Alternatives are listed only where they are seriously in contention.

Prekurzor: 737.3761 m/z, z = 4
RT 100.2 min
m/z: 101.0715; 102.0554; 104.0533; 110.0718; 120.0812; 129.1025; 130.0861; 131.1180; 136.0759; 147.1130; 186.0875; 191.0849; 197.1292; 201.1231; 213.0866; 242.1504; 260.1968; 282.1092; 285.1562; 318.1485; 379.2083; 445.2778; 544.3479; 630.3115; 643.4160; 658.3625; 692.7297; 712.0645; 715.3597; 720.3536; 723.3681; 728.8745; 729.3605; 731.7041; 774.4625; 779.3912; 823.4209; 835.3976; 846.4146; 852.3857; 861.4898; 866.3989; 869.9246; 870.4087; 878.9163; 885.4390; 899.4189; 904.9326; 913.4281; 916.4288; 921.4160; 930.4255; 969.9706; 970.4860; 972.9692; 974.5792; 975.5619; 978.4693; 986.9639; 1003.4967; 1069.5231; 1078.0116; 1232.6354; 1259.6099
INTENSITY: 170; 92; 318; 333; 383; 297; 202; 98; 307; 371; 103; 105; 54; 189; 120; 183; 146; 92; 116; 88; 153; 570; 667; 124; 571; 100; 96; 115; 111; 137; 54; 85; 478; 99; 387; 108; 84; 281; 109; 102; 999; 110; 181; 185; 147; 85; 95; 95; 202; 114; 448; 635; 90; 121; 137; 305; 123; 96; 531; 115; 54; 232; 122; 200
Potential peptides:
1. IQHSITAQDHQPTPDSCIISMVVGQLK (99%)
Mods: none
Monoisotopic mass: 2945.4739 Da
Precursor error: +0.5 ppm
Share of listed intensity explained: 71%
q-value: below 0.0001
Precursor neutral mass: 2945.475 Da
Order not shown by the fragments: I1-Q2, S4-Q11, P12-T13, P14-D15, G24-Q25
Peaks accounted for: 101.07 Q immonium, 104.05 M immonium, 110.07 H immonium, 129.10 y1-H2O, 130.09 y1-NH3, 147.11 y1, 186.09 internal GQ, 201.12 internal SI, 213.09 internal PD, 242.15 b2, 260.20 y2, 285.16 internal VGQ, 318.15 internal SMV, 379.21 b3, 445.28 y4, 544.35 y5, 630.31 b11^2, 643.42 y6, 720.35 b13-H2O^2, 729.36 b13^2, 774.46 y7, 835.40 b15^2, 861.49 y8, 870.41 b16-NH3^2, 878.92 b16^2, 921.42 b17-H2O^2, 930.43 b17^2, 974.58 y9, 986.96 b18^2, 1078.01 b20-H2O^2, 1259.61 b11

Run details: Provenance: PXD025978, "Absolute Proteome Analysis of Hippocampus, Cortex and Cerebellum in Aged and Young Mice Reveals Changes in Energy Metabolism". The sample under study is from Mus musculus. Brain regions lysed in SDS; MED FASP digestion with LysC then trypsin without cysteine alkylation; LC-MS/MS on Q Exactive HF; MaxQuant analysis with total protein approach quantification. Experimental condition: strain: C57BL/10J; extract: SDS lysate, MED FASP LysC and trypsin digest. Protease used: trypsin. Instrument: Q Exactive HF; fragmentation: HCD.